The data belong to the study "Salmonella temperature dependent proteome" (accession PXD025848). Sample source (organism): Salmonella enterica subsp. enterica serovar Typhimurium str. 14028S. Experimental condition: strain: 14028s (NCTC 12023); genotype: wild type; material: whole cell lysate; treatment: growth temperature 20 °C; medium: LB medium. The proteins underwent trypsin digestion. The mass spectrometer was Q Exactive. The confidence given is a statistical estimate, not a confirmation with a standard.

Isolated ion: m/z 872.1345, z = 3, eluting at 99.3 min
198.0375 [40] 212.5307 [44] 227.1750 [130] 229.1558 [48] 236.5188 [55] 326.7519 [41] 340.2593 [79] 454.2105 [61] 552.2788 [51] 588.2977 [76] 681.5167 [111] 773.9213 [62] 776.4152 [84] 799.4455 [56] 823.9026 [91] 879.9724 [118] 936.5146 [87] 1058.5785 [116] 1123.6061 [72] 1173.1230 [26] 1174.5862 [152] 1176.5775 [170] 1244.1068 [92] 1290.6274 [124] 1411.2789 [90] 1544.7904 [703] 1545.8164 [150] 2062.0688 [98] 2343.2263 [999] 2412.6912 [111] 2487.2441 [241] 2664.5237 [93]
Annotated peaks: 1544.7904 is y16+, 879.9724 is y18++, 936.5146 is y19++, 1123.6061 is y23++, 2343.2263 is y24+
Proposed sequence: SAIPMGSVLTLPATGSESNAGAVISRK (tentative)
Precursor neutral mass: 2613.382 Da